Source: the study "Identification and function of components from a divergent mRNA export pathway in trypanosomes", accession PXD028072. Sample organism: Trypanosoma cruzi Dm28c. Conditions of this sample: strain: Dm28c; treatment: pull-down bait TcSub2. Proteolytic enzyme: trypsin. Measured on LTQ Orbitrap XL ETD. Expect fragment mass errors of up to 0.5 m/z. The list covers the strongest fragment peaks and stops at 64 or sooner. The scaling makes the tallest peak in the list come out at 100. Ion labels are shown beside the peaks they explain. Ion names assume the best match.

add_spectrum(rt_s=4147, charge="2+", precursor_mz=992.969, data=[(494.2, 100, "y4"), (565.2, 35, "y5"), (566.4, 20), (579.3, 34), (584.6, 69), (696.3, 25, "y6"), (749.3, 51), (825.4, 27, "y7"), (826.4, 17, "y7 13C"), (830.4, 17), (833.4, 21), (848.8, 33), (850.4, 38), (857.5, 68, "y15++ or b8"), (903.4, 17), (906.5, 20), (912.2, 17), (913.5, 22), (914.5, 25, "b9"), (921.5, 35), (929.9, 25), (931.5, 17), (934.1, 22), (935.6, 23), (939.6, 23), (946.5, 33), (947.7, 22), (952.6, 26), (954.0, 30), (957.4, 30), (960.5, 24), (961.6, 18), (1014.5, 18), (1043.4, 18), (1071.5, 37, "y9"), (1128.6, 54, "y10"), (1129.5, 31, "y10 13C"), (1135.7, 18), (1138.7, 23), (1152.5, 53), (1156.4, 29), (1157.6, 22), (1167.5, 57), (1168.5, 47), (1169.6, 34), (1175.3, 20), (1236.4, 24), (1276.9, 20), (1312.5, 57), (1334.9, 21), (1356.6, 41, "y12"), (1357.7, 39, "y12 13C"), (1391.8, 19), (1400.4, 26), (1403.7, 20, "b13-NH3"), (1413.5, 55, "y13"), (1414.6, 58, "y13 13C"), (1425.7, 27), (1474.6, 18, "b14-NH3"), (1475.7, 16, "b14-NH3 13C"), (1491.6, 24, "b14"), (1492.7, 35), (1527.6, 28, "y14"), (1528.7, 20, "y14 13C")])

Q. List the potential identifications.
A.
1) SAIWNGPMGVFEMAPYSK - 0.98

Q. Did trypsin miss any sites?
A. No.

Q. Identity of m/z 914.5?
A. m/z 914.5 is due to b9, that is, the first 9 residues (SAIWNGPMG), charge 1+.